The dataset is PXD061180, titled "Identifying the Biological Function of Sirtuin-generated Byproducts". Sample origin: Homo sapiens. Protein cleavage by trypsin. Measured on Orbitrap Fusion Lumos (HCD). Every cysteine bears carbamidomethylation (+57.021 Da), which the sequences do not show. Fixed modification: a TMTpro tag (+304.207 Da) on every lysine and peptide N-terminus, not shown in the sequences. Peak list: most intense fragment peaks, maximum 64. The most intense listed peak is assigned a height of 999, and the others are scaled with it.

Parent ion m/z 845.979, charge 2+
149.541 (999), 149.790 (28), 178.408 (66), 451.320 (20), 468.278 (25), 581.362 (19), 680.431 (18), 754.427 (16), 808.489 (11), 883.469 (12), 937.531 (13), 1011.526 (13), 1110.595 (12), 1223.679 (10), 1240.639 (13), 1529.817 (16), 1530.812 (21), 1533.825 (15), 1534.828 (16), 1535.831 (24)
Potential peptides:
1. YLVQESTDK (strong)
PTMs: only the fixed ones; Explained intensity: 13%; Bond coverage: 6 of 8; Protein: Rab3 GTPase-activating protein catalytic subunit (RAB3GAP1, Q15042); Residues: 78-86; Organism: Homo sapiens; Precursor neutral mass: 1689.943 Da; Order not fixed by the main ion series: S6-D8
Fragment ions: [(468.278, "b1"), (451.320, "y1"), (581.362, "b2"), (680.431, "b3"), (754.427, "y4"), (937.531, "b5"), (1011.526, "y6"), (1240.639, "b8"), (1110.595, "y7"), (883.469, "y5"), (808.489, "b4"), (1223.679, "y8")]